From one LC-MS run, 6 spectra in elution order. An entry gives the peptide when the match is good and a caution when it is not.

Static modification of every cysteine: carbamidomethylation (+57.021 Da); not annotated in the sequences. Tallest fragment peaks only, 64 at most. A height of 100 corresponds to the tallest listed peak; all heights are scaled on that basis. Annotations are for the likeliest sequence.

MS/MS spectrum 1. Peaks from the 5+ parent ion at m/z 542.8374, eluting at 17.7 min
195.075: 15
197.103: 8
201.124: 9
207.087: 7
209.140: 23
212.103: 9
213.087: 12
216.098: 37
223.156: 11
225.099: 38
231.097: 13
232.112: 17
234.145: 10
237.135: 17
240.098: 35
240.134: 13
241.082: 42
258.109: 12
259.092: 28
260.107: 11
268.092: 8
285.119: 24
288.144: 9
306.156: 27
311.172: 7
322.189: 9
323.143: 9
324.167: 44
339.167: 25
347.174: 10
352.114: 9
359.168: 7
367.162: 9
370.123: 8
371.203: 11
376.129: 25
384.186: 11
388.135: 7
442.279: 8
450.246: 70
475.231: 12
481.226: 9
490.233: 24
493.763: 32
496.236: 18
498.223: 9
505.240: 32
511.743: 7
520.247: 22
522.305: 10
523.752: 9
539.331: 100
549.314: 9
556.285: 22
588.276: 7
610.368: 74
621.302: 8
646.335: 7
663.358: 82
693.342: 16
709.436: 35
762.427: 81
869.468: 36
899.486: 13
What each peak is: y2 at 234.15 | y3 at 371.20 | y5 at 556.29 | y6 at 693.34 | y6^2+ at 347.17 | b2 at 258.11 | y9-H2O^2+ at 523.75 | y10-H2O^2+ at 588.28 | b2-H2O at 240.10 | b2-NH3 at 241.08 | b3-H2O at 339.17
Best candidate: EQVEEKEEEEEEEEEIHGQHSK [tentative]
Observed mass: 2709.151 Da
Likely also present: TNCVAPGPIR, charge 2, m/z 542.78; its peaks: b2 at 216.10 | b3 at 376.13 | y4 at 442.28 | y5 at 539.33 | y6 at 610.37 | y7 at 709.44 | y8 at 869.47

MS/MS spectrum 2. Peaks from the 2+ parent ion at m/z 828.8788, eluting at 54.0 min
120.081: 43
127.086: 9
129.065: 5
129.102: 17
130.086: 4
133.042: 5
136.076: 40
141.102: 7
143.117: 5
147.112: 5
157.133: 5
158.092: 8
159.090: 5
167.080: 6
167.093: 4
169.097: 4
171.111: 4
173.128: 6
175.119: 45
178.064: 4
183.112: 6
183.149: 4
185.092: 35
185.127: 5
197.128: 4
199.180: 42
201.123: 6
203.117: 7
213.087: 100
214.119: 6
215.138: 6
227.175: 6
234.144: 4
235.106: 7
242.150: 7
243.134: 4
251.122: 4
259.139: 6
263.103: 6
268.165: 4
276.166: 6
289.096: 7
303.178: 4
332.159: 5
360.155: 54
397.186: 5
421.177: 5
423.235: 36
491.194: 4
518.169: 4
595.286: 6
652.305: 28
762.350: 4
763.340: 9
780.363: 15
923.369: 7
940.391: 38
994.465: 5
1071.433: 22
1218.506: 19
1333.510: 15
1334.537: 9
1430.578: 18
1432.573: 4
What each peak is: y1 at 175.12 | y2 at 276.17 | y3 at 423.24 | y5 at 595.29 | y6 at 652.31 | y7 at 780.36 | y8 at 940.39 | y9 at 1071.43 | y10 at 1218.51 | y12 at 1430.58 | b2 at 227.18 | y1-NH3 at 158.09 | y2-NH3 at 259.14 | y7-H2O at 762.35 | y7-NH3 at 763.34 | y8-NH3 at 923.37 | a2 at 199.18 | PD-CO internal at 185.09 | PD internal at 213.09 | DF-CO internal at 235.11 | DF internal at 263.10 | CQ internal at 289.10 | PDF internal at 360.16 | PDFM internal at 491.19 | Imm-F at 120.08 | Imm-C(cam) at 133.04
Best candidate: IIPDFMCQGGDFTR [firm]
Observed mass: 1655.743 Da
Order not shown by the fragments: P3-D4, G10-D11

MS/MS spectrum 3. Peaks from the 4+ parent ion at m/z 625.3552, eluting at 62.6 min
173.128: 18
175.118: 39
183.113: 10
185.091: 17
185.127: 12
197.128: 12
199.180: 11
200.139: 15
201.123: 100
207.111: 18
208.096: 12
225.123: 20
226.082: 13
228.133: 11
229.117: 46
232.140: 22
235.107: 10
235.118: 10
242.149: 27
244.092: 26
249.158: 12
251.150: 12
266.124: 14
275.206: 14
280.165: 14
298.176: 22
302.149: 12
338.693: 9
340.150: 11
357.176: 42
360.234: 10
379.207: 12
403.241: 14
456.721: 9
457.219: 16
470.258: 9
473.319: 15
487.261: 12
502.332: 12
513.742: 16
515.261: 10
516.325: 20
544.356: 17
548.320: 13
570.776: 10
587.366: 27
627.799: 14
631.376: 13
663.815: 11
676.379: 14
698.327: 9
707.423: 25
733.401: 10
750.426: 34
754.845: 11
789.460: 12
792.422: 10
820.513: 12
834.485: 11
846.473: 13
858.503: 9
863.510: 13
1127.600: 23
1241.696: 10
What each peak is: y2 at 275.21 | y4 at 502.33 | y5 at 631.38 | y7 at 858.50 | y10 at 1127.60 | b2 at 242.15 | b3 at 357.18 | b4 at 470.26 | b2-NH3 at 225.12 | b3-NH3 at 340.15
Best candidate: LQDILPSIIHQLGPDNLENLKK [good]
Observed mass: 2497.392 Da
Order not shown by the fragments: L1-Q2, L5-L12, G13-D15, N16-L17, N19-L20

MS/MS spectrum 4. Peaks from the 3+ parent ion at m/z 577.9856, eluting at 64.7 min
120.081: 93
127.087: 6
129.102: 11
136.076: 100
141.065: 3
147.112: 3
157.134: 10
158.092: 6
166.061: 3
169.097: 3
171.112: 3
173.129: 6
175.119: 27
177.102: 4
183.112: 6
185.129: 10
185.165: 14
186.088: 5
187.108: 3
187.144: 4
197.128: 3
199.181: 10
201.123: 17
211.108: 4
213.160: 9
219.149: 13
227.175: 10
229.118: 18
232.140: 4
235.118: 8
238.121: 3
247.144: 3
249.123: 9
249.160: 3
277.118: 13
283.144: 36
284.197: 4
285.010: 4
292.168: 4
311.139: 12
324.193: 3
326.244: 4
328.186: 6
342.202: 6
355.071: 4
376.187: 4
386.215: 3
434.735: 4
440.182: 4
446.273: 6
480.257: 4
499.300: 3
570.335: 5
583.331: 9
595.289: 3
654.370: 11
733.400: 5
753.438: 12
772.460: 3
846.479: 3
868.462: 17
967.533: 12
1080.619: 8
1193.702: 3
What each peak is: y1 at 175.12 | y4 at 446.27 | y5 at 583.33 | y5^2+ at 292.17 | y6 at 654.37 | y7 at 753.44 | y8 at 868.46 | y8^2+ at 434.74 | y9 at 967.53 | y10 at 1080.62 | y11 at 1193.70 | b2 at 311.14 | b3 at 440.18 | y1-NH3 at 158.09 | b7-H2O at 846.48 | a2 at 283.14 | AI-CO internal at 157.13 | VA internal at 171.11 | AI internal at 185.13 | VI-CO internal at 185.17 | IL-CO internal at 199.18 | EV-CO internal at 201.12 | EV-H2O internal at 211.11 | VI internal at 213.16 | IL internal at 227.18 | EV internal at 229.12 | FE-CO internal at 249.12 | FE internal at 277.12 | EVI-H2O internal at 324.19 | VIL internal at 326.24 | LVD internal at 328.19 | EVI internal at 342.20 | FEV internal at 376.19 | Imm-F at 120.08 | Imm-Y at 136.08
Best candidate: YFEVILVDVAHSAIR [fair]; alternatively YFEVILVDVAHTAVR [speculative]
Observed mass: 1730.935 Da

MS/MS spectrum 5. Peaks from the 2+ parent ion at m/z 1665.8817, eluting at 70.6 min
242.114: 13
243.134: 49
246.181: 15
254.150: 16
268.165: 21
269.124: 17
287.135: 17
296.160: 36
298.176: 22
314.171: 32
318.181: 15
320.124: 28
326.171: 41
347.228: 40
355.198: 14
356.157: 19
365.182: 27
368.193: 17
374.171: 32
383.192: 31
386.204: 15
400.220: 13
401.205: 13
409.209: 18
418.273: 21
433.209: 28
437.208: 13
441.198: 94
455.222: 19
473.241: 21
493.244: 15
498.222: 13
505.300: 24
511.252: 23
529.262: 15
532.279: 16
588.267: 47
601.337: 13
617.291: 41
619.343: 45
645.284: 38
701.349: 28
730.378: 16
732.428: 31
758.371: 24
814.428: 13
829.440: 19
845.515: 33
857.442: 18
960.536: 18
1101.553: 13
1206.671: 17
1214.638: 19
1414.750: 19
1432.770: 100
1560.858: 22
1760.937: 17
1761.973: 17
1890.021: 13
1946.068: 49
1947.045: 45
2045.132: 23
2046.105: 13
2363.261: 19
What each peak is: y2 at 246.18 | y3 at 347.23 | y4 at 418.27 | y5 at 505.30 | y6 at 619.34 | y7 at 732.43 | y8 at 845.52 | y9 at 960.54 | y11 at 1206.67 | y13 at 1432.77 | y14 at 1560.86 | y19 at 1946.07 | y20 at 2045.13 | b2 at 243.13 | b3 at 314.17 | b4 at 401.21 | b5 at 529.26 | y6-H2O at 601.34 | y13-H2O at 1414.75 | b3-H2O at 296.16 | b4-H2O at 383.19 | b5-H2O at 511.25 | ASQ-H2O internal at 269.12 | ASQ internal at 287.14 | GFL internal at 318.18 | DGF internal at 320.12 | PDI internal at 326.17 | KPE internal at 355.20 | PEF internal at 374.17 | INSA internal at 386.20 | LASQ internal at 400.22 | IDGF internal at 433.21 | PDID internal at 441.20 | PEFV internal at 473.24 | PDIDG internal at 498.22 | PEFVD internal at 588.27 | PEFVDI internal at 701.35
Best candidate: ELASQPDIDGFLVGGASLKPEFVDIINSATVK [firm]
Observed mass: 3329.749 Da
Order not shown by the fragments: E1-L2, P6-L12, G14-L18, P20-E21, F22-V23, V31-K32

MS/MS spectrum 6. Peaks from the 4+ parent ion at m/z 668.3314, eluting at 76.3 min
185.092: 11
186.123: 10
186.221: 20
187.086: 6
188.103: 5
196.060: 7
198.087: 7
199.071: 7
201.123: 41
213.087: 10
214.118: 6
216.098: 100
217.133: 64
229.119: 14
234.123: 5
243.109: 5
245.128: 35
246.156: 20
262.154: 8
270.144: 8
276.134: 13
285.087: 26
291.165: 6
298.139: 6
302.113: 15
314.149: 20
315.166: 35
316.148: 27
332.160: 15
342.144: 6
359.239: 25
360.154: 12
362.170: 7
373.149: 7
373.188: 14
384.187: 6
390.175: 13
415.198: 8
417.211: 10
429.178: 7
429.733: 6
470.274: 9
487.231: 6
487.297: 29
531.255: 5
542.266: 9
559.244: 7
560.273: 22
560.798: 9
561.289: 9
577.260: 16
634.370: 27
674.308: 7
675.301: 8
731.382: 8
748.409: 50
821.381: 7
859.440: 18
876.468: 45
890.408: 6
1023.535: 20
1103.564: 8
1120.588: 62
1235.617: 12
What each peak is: y2 at 246.16 | y3 at 359.24 | y4 at 487.30 | y5 at 634.37 | y6 at 748.41 | y7 at 876.47 | y8 at 1023.54 | y9 at 1120.59 | y9^2+ at 560.80 | y10 at 1235.62 | b2 at 216.10 | b3 at 315.17 | b5 at 577.26 | b6 at 674.31 | b7 at 821.38 | y4-NH3 at 470.27 | y6-NH3 at 731.38 | y7-NH3 at 859.44 | y9-NH3 at 1103.56 | b2-H2O at 198.09 | b2-NH3 at 199.07 | b3-NH3 at 298.14 | b8-H2O at 890.41 | a2 at 188.10 | DP-CO internal at 185.09 | NV-CO internal at 186.12 | SL internal at 201.12 | DP internal at 213.09 | NV internal at 214.12 | PF-CO internal at 217.13 | LD internal at 229.12 | QN internal at 243.11 | PF internal at 245.13 | FQ internal at 276.13 | WD internal at 302.11 | PFS-H2O internal at 314.15 | SLD internal at 316.15 | PFS internal at 332.16 | FDP internal at 360.15 | VFD internal at 362.17 | PFQ internal at 373.19 | FQN internal at 390.18 | DLW internal at 415.20 | PFQN internal at 487.23 | PFSLD internal at 560.27
Best candidate: TNVFDPFSLDLWDPFQNFQLAR [firm]
Observed mass: 2669.296 Da
Order not shown by the fragments: T1-N2, F4-D5, S8-W12, A21-R22

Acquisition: The proteins underwent trypsin digestion. For these spectra the fragmentation method was HCD.